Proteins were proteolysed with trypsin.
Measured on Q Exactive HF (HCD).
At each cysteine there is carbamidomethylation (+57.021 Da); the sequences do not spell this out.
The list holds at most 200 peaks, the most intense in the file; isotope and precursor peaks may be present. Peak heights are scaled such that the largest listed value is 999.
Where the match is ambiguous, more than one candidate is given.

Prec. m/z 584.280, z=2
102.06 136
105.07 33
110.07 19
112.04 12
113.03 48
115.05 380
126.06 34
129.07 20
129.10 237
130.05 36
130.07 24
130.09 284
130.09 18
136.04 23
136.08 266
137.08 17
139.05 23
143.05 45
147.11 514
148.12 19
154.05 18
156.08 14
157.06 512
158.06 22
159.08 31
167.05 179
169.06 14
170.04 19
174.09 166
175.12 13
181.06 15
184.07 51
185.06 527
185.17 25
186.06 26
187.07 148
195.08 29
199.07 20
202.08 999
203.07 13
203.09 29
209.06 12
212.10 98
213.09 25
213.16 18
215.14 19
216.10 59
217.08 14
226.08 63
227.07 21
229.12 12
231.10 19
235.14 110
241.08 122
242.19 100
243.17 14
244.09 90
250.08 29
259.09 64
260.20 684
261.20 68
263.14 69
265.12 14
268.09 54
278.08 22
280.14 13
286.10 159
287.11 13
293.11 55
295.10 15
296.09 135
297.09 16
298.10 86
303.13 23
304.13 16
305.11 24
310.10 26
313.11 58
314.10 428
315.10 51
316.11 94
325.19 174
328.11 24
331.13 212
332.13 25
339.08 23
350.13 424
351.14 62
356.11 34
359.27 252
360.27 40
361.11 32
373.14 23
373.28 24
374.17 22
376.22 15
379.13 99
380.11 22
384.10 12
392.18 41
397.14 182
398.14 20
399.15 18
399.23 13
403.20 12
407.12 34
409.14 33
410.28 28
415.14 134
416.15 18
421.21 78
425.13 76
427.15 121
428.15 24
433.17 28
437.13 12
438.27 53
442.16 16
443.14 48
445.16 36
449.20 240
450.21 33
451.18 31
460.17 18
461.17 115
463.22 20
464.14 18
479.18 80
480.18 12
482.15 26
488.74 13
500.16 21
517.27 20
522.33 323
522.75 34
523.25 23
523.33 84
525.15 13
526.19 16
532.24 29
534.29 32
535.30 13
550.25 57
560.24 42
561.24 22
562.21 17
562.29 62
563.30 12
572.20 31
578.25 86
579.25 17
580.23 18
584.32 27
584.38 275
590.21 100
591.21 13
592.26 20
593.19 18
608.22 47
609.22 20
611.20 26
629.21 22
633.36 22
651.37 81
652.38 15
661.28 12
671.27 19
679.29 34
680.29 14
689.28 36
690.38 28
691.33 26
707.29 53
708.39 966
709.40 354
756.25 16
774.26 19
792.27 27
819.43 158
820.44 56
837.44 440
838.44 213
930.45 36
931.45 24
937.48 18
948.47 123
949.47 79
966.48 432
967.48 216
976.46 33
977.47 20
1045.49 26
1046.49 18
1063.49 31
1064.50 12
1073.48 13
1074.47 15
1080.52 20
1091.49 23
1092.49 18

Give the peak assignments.
Imm-E (102.06), y(1)-H2O (129.10), y(1)-NH3 (130.09), Imm-Y (136.08), Imm-Y isotope (137.08), y(1) (147.11), y(1) isotope (148.12), int. EG-CO (159.08), int. EG-H2O (169.06), a(2) (174.09), b(2)-H2O (184.07), b(2)-NH3 (185.06), int. VL-CO (185.17), b(2)-NH3 isotope (186.06), int. EG (187.07), b(2) (202.08), b(2) isotope (203.09), int. VL (213.16), int. NE-CO (216.10), int. NE-H2O (226.08), int. EE-CO (231.10), int. YV-CO (235.14), int. EE-H2O (241.08), y(2)-H2O (242.19), y(2)-NH3 (243.17), int. NE (244.09), int. EE (259.09), y(2) (260.20), y(2) isotope (261.20), int. YV (263.14), int. EY-CO (265.12), int. EY (293.11), int. EEG-H2O (298.10), a(3) (303.13), b(3)-H2O (313.11), b(3)-NH3 (314.10), b(3)-NH3 isotope (315.10), int. EEG (316.11), b(3) (331.13), int. GEY-H2O (332.13), int. GEY (350.13), int. GEY isotope (351.14), y(3) (359.27), y(3) isotope (360.27), int. NEE (373.14), int. EYV-H2O (374.17), int. YVL (376.22), int. EYV (392.18), b(4)-H2O (442.16), b(4)-NH3 (443.14), int. EEGE (445.16), int. GEYV (449.20), int. GEYV isotope (450.21), b(4) (460.17), int. EGEY (479.18), int. EGEY isotope (480.18), b(5)-NH3 (500.16), y(4) (522.33), y(4) isotope (523.33), b(6)-NH3 (629.21), y(5)-H2O (633.36), y(5) (651.37), y(5) isotope (652.38), y(6)-H2O (690.38), y(6) (708.39), y(6) isotope (709.40), b(7)-NH3 (792.27), y(7)-H2O (819.43), y(7)-H2O isotope (820.44), y(7) (837.44), y(7) isotope (838.44), y(8)-H2O (948.47), y(8)-H2O isotope (949.47), y(8) (966.48), y(8) isotope (967.48), y(9)-NH3 (1063.49), y(9)-NH3 isotope (1064.50), y(9) (1080.52)

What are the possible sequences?
SNEEGEYVLK
Match probability: 0.99
Competing matches: none

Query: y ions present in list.
y1, y2, y3, y4, y5, y6, y7, y8 and y9.

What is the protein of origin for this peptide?
Serine/threonine-protein kinase STN7, chloroplastic (STN7, Q9S713, Arabidopsis thaliana), residues 158 to 167; it is shared, with other genes numbering 1.